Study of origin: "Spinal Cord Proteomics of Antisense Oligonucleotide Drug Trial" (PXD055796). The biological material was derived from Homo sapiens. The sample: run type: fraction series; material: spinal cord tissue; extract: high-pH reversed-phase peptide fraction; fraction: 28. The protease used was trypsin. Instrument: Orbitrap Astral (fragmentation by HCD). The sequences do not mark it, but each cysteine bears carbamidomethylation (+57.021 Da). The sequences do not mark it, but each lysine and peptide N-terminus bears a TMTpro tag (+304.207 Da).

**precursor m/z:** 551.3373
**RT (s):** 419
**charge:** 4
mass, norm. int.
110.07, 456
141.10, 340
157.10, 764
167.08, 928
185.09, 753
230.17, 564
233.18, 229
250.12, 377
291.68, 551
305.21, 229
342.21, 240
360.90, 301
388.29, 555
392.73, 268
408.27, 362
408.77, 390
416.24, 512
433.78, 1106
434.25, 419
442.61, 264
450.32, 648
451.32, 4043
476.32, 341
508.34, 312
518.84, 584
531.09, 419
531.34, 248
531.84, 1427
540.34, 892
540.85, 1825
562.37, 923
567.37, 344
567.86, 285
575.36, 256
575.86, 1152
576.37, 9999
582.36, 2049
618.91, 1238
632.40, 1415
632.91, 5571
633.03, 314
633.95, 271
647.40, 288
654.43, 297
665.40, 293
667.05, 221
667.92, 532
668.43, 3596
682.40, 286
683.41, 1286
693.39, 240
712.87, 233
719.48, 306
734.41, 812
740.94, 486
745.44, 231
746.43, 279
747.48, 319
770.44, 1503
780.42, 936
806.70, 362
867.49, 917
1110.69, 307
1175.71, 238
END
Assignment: KEITALAPSTMK
How sure: 99%
Modifications: only the fixed ones | Elemental formula: C80[13C]21H175N17[15N]6O27S | Monoisotopic mass: 2201.3275 Da | Error: -3.4 ppm | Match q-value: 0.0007 | Residues the ladder does not order: K1-E2, I3-T4
Fragment matches: 576.37 b5(2+), 632.91 b6(2+), 451.32 y1, 668.43 b7(2+), 582.36 y2, 540.85 b4(2+), 770.44 y4, 531.84 b4-H2O(2+), 683.41 y3, 433.78 b2(2+), 167.08 int PS-H2O, 867.49 y5, 157.10 int PS-CO, 185.09 int PS, 291.68 y2(2+), 434.25 y5(2+), 567.37 b5-H2O(2+), 665.40 y3-H2O, 567.86 b5-NH3(2+), 342.21 y3(2+), 305.21 whole tag